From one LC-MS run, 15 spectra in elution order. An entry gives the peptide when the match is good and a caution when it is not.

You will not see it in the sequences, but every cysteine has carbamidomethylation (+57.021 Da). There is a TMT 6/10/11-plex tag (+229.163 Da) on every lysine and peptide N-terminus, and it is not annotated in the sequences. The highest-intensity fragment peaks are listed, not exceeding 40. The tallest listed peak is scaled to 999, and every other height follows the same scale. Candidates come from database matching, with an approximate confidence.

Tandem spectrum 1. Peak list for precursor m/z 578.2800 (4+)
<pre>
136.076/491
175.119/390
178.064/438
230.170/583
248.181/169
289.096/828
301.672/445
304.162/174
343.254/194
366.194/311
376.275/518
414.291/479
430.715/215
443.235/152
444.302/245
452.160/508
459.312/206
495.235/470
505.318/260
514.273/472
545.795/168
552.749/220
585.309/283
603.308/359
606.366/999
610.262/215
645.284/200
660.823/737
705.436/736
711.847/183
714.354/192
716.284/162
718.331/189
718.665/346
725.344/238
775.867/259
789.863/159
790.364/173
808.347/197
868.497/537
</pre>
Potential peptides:
1) IAYQRNDDDEEEAARER isolated at M+1	99%
Explained peaks:
136.076: immonium Y
175.119: y(1)
230.170: whole tag
301.672: y(5)^2
304.162: y(2)
343.254: b(1)
366.194: y(6)^2
414.291: b(2)
430.715: y(7)^2
443.235: y(3)-NH3
495.235: y(8)^2
514.273: y(4)-NH3
545.795: b(7)^2
552.749: y(9)^2
585.309: y(5)-NH3
603.308: b(8)^2
610.262: y(10)^2
660.823: b(9)^2
714.354: y(6)-NH3
716.284: y(12)-NH3^2
725.344: b(10)^2
789.863: b(11)^2
790.364: b(11)^2 M+1

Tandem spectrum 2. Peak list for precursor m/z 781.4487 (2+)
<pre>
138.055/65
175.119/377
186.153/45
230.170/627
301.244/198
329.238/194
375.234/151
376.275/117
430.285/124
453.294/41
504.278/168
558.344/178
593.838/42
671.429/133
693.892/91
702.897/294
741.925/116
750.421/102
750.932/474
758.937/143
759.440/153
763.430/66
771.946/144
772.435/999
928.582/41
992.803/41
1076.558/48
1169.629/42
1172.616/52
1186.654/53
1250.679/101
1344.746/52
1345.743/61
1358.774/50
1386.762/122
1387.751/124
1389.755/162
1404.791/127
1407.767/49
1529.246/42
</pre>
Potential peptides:
1) VTQLTREELSR isolated at M+1	99%
Explained peaks:
175.119: y(1)
230.170: whole tag
301.244: a(1)
329.238: b(1)
375.234: y(3)
430.285: b(2)
504.278: y(4)
558.344: b(3)
593.838: b(8)^2
671.429: b(4)
693.892: b(10)^2
771.946: precursor-H2O^2
772.435: precursor-NH3^2
928.582: b(6)
1169.629: b(8)-NH3
1186.654: b(8)

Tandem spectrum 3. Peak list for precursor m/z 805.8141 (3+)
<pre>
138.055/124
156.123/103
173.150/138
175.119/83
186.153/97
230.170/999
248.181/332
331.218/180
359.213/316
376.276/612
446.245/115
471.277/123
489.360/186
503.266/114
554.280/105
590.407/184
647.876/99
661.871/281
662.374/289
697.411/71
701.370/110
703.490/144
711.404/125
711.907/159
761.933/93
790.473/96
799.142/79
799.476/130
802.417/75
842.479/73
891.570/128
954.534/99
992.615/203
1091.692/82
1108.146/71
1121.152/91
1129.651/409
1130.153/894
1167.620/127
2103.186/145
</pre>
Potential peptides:
1) ESGPTTYKVTSTLTIK isolated at M+2	99%
Explained peaks:
230.170: whole tag
331.218: a(1)
359.213: b(1)
376.276: y(1)
446.245: b(2)
489.360: y(2)
503.266: b(3)
590.407: y(3)
661.871: b(8)^2
662.374: b(8)^2 M+1
701.370: b(5)
703.490: y(4)
711.404: b(9)^2
711.907: b(9)^2 M+1
761.933: b(10)^2
799.142: precursor-H2O^3
799.476: precursor-NH3^3
802.417: b(6)
891.570: y(6)
992.615: y(7)
1091.692: y(8)

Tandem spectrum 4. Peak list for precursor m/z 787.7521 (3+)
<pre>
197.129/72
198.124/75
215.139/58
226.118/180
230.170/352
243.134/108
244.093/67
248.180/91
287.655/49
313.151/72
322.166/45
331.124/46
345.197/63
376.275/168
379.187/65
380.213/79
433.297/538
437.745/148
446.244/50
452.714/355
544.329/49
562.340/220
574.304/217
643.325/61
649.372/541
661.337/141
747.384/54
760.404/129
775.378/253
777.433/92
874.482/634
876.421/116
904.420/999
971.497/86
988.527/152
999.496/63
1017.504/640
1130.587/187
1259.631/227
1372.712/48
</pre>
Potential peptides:
1) DTQSNELIEINPQSEGK isolated at M+1	99%
Explained peaks:
198.124: internal PQ-CO
215.139: internal EL-CO
226.118: internal PQ
230.170: whole tag
243.134: internal EL
244.093: internal NE
313.151: internal PQS
331.124: internal SNE
345.197: b(1)
376.275: y(1)
380.213: y(5)-H2O^2
433.297: y(2)
437.745: y(6)^2
446.244: b(2)
544.329: y(3)-H2O
562.340: y(3)
574.304: b(3)
643.325: b(4)-H2O
649.372: y(4)
661.337: b(4)
747.384: a(5)
760.404: y(5)-NH3
775.378: b(5)
777.433: y(5)
874.482: y(6)
876.421: a(6)
904.420: b(6)
971.497: y(7)-NH3
988.527: y(7)
999.496: b(7)-H2O
1017.504: b(7)
1130.587: b(8)
1259.631: b(9)
1372.712: b(10)

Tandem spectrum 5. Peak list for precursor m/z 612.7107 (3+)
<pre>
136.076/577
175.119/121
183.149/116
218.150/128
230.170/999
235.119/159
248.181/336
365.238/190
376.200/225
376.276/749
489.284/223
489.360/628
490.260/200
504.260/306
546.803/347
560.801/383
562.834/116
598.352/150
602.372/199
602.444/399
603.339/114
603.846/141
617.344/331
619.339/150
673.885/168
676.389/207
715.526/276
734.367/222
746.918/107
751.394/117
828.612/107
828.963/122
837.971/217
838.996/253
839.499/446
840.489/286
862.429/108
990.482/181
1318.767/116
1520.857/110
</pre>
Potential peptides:
1) SYRDQQLLLLK isolated at M+1	99%
Explained peaks:
136.076: immonium Y
230.170: whole tag
376.200: b(4)^2
376.276: y(1)
489.360: y(2)
504.260: b(6)^2
560.801: b(7)^2
602.444: y(3)
617.344: b(8)^2
619.339: b(3)-NH3
673.885: b(9)^2
715.526: y(4)
734.367: b(4)-NH3
751.394: b(4)
828.612: y(5)
862.429: b(5)-NH3
990.482: b(6)-NH3

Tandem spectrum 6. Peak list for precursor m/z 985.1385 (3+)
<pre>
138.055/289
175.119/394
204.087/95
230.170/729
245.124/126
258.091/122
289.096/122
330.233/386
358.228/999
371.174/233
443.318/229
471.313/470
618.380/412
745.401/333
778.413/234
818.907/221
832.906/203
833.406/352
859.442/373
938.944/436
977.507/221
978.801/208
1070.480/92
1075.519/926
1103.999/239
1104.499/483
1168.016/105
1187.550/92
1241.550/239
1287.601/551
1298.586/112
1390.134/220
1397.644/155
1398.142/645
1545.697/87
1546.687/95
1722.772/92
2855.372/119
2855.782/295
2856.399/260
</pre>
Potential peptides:
1) QIFCQACLREEPDSENPCLISR isolated at M+2	99%
Explained peaks:
175.119: y(1)
230.170: whole tag
245.124: y(2)-NH3
258.091: internal PC
289.096: internal CQ
330.233: a(1)
358.228: b(1)
371.174: internal PCL
443.318: a(2)
471.313: b(2)
618.380: b(3)
745.401: y(6)
778.413: b(4)
832.906: b(11)^2
833.406: b(11)^2 M+1
859.442: y(7)
938.944: b(13)^2
977.507: b(6)
978.801: precursor-NH3^3
1075.519: y(9)
1103.999: b(16)^2
1104.499: b(16)^2 M+1
1287.601: y(11)

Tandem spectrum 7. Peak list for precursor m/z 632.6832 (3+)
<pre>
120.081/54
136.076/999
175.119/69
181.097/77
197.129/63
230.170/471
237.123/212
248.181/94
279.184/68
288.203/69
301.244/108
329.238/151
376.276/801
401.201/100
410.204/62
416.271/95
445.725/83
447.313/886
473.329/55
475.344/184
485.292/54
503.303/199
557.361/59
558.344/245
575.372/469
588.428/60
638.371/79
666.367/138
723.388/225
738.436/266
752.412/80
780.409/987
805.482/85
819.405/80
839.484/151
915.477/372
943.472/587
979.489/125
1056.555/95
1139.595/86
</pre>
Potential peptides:
1) VSSYGGYLTYQAK isolated at M+1	99%
Explained peaks:
136.076: immonium Y
230.170: whole tag
301.244: a(1)
329.238: b(1)
376.276: y(1)
416.271: b(2)
447.313: y(2)
485.292: b(3)-H2O
503.303: b(3)
557.361: y(3)-H2O
558.344: y(3)-NH3
575.372: y(3)
638.371: a(4)
666.367: b(4)
723.388: b(5)
738.436: y(4)
752.412: a(6)
780.409: b(6)
839.484: y(5)
915.477: a(7)
943.472: b(7)
1056.555: b(8)
1139.595: b(9)-H2O

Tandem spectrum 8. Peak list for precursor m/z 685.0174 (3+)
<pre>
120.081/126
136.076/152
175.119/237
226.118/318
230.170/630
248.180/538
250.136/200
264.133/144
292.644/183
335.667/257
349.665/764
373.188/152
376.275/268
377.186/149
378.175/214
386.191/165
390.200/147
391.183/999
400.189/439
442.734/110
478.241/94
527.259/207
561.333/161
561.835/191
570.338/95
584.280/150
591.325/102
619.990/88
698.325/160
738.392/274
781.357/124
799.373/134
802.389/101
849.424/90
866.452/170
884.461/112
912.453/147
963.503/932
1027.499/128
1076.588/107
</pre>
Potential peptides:
1) CHGNTLLPQFLGM[Oxidation]YR isolated at M+1	99%
Explained peaks:
120.081: immonium F
136.076: immonium Y
175.119: y(1)
226.118: internal PQ
230.170: whole tag
264.133: b(2)^2
292.644: b(3)^2
349.665: b(4)^2
373.188: internal PQF
390.200: b(1)
391.183: b(5)-H2O^2
400.189: b(5)^2
478.241: y(4)-CH4SO
527.259: b(2)
584.280: b(3)
591.325: y(5)-CH4SO
698.325: b(4)
738.392: y(6)-CH4SO
781.357: b(5)-H2O
799.373: b(5)
802.389: y(6)
849.424: b(13)-NH3^2
866.452: y(7)-CH4SO
884.461: a(6)
912.453: b(6)
963.503: y(8)-CH4SO
1027.499: y(8)
1076.588: y(9)-CH4SO

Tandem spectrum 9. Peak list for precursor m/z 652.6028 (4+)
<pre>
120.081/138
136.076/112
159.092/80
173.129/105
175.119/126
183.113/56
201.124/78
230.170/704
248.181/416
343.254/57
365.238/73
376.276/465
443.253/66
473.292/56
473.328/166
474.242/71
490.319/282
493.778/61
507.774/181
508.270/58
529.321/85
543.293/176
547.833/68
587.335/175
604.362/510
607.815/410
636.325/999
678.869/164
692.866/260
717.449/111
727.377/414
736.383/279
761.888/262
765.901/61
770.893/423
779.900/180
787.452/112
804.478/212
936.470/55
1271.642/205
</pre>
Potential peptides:
1) RIQEEEAEGISSMLSLNNK isolated at M+1	99%
Explained peaks:
173.129: internal IS-CO
183.113: internal IS-H2O
201.124: internal IS
230.170: whole tag
376.276: y(1)
443.253: b(5)^2
473.292: y(2)-NH3
490.319: y(2)
507.774: b(6)^2
543.293: b(7)^2
587.335: y(3)-NH3
604.362: y(3)
607.815: b(8)^2
636.325: b(9)^2
692.866: b(10)^2
717.449: y(4)
727.377: b(11)-H2O^2
736.383: b(11)^2
770.893: b(12)-H2O^2
779.900: b(12)^2
787.452: y(5)-NH3
804.478: y(5)
936.470: b(15)-H2O^2
1271.642: b(9)

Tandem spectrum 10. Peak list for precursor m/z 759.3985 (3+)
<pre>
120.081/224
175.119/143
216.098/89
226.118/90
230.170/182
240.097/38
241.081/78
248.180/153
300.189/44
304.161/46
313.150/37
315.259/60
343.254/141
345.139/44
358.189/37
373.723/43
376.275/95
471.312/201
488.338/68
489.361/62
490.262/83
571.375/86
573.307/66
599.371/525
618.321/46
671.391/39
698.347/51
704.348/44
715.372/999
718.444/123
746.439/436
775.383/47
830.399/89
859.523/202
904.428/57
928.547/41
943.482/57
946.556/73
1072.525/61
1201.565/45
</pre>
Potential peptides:
1) IQQFLSQEELDPQSVER isolated at M+1	99%
Explained peaks:
120.081: immonium F
175.119: y(1)
216.098: internal SQ
226.118: internal PQ
230.170: whole tag
304.161: y(2)
313.150: internal PQS
315.259: a(1)
343.254: b(1)
345.139: internal SQE
358.189: y(6)^2
471.312: b(2)
490.262: y(4)
571.375: a(3)
599.371: b(3)
618.321: y(5)
698.347: y(6)-NH3
715.372: y(6)
718.444: a(4)
746.439: b(4)
830.399: y(7)
859.523: b(5)
928.547: b(6)-H2O
943.482: y(8)
946.556: b(6)
1072.525: y(9)
1201.565: y(10)

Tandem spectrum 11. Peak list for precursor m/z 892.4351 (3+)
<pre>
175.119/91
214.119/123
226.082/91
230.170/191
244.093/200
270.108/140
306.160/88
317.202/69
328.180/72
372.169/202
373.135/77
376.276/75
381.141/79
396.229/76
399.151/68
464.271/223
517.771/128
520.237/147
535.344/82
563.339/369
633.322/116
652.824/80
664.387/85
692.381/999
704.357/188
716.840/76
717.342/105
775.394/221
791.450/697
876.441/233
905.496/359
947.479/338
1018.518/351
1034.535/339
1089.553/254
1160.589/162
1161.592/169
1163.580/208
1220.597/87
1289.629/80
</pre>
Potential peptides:
1) SFVEVNEEGTEAAAATAAIM[Oxidation]MMR isolated at M+1	45%
2) SFVEVNEEGTEAAAATAAIMM[Oxidation]MR isolated at M+1	40%
These differ only in where the modification sits.
Explained peaks for the first candidate:
175.119: y(1)
214.119: internal VN
226.082: internal NE-H2O
230.170: whole tag
244.093: internal NE
306.160: y(2)
317.202: b(1)
373.135: internal NEE
464.271: b(2)
520.237: y(4)-CH4SO
535.344: a(3)
563.339: b(3)
633.322: y(5)-CH4SO
664.387: a(4)
692.381: b(4)
704.357: y(6)-CH4SO
775.394: y(7)-CH4SO
791.450: b(5)
876.441: y(8)-CH4SO
905.496: b(6)
947.479: y(9)-CH4SO
1018.518: y(10)-CH4SO
1034.535: b(7)
1089.553: y(11)-CH4SO
1160.589: y(12)-CH4SO
1161.592: y(12)-CH4SO M+1
1163.580: b(8)
1220.597: b(9)
1289.629: y(13)-CH4SO

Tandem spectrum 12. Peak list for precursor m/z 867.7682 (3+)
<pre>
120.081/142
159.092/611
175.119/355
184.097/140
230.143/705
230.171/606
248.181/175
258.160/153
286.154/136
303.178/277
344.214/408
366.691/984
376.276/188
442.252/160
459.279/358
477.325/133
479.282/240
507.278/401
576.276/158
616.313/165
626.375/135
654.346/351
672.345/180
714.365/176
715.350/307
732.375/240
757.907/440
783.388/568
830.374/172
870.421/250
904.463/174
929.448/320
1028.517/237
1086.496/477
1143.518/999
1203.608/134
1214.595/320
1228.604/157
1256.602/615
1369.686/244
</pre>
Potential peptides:
1) NYFESTDGLIWVVDSADRQR isolated at M+1	99%
Explained peaks:
120.081: immonium F
159.092: immonium W
175.119: y(1)
230.143: y(3)^2
230.171: whole tag
286.154: y(2)-NH3
303.178: y(2)
344.214: b(1)
366.691: y(6)^2
442.252: y(3)-NH3
459.279: y(3)
479.282: a(2)
507.278: b(2)
616.313: y(10)^2
654.346: b(3)
714.365: y(6)-H2O
715.350: y(6)-NH3
732.375: y(6)
757.907: y(13)^2
783.388: b(4)
830.374: y(7)-NH3
870.421: b(5)
929.448: y(8)-NH3
1028.517: y(9)-NH3
1086.496: b(7)
1143.518: b(8)
1214.595: y(10)-NH3
1228.604: a(9)
1256.602: b(9)
1369.686: b(10)

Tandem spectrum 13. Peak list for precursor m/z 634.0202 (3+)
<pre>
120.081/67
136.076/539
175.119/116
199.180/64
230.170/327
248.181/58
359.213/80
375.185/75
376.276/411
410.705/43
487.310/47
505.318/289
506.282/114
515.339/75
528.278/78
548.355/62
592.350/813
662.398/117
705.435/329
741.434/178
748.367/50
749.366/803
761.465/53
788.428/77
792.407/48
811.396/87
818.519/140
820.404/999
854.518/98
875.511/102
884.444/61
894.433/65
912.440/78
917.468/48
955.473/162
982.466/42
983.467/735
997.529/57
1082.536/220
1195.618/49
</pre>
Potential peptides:
1) EFQDAYVLLSEK	99%
Explained peaks:
120.081: immonium F
136.076: immonium Y
230.170: whole tag
359.213: b(1)
376.276: y(1)
487.310: y(2)-H2O
505.318: y(2)
506.282: b(2)
592.350: y(3)
705.435: y(4)
749.366: b(4)
792.407: a(5)
818.519: y(5)
820.404: b(5)
955.473: a(6)
983.467: b(6)
1082.536: b(7)
1195.618: b(8)

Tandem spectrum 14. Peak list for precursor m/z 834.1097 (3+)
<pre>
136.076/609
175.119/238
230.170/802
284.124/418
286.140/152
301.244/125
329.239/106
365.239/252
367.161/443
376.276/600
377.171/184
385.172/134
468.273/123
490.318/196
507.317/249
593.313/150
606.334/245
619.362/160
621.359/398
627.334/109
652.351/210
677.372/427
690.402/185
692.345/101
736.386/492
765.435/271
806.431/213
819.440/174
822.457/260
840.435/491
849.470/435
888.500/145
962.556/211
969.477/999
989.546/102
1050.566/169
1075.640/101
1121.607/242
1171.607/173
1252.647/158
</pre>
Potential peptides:
1) TGTYIGIDAM[Oxidation]LEGLEAENK isolated at M+1	99%
Explained peaks:
136.076: immonium Y
230.170: whole tag
286.140: internal GID
376.276: y(1)
490.318: y(2)
619.362: y(3)
652.351: b(4)
690.402: y(4)
765.435: b(5)
819.440: y(5)
822.457: b(6)
989.546: y(7)
1050.566: b(8)
1121.607: b(9)

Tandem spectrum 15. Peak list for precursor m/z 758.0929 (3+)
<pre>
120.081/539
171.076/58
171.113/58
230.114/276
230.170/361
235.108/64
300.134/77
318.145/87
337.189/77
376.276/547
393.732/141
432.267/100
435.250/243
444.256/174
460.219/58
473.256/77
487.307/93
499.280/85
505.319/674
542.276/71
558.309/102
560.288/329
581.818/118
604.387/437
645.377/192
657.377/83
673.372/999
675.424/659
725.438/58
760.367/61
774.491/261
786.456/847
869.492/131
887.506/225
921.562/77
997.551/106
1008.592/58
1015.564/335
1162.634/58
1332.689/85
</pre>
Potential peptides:
1) ENSLITQFTSFVAVEK isolated at M+1	99%
Explained peaks:
120.081: immonium F
171.113: internal VA
230.114: internal TQ
230.170: whole tag
235.108: internal SF
376.276: y(1)
473.256: b(2)
487.307: y(2)-H2O
505.319: y(2)
542.276: b(3)-H2O
560.288: b(3)
604.387: y(3)
645.377: a(4)
673.372: b(4)
675.424: y(4)
774.491: y(5)
786.456: b(5)
869.492: b(6)-H2O
887.506: b(6)
921.562: y(6)
997.551: b(7)-H2O
1008.592: y(7)
1015.564: b(7)
1162.634: b(8)
1332.689: b(10)-H2O

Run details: Organism of origin: Homo sapiens. Experimental condition: material: lung tissue; clinical group: never-smoker lung adenocarcinoma without EGFR or ALK alteration; extract: tryptic peptides, high-pH reversed-phase fraction, global proteome; fraction: 15. Peptides were generated by digestion with trypsin. Acquisition: HCD on Q Exactive.